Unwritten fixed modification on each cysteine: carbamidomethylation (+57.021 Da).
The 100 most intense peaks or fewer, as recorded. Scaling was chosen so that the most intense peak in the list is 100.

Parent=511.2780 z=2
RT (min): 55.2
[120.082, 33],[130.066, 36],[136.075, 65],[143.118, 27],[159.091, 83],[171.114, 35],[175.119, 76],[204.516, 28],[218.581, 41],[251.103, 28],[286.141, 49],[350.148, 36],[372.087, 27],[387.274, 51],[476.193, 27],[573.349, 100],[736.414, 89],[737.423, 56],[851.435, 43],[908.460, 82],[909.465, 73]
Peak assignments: {"136.075": "Imm-Y", "143.118": "a2", "159.091": "Imm-W", "171.114": "b2", "175.119": "y1", "286.141": "b3", "350.148": "internal YW", "387.274": "y3", "573.349": "y4", "736.414": "y5", "737.423": "y5 isotope", "851.435": "y6", "908.460": "y7", "909.465": "y7 isotope"}
Ranking: {"LGDYWLVR": "99%"}
Modified residues: none; Theoretical neutral mass: 1020.5393 Da; Precursor error: +2.1 ppm; Protein match: Uncharacterized protein (PROFUN_10420, A0A2P6NE53); Residues: 310-317; Stretches of unproven order: L6-V7

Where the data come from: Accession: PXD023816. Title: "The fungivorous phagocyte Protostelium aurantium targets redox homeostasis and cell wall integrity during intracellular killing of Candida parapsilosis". The study's record names Lodderomyces parapsilosis and Planoprotostelium fungivorum. The peptides result from digestion with trypsin. What were the spectra measured on? Q Exactive HF.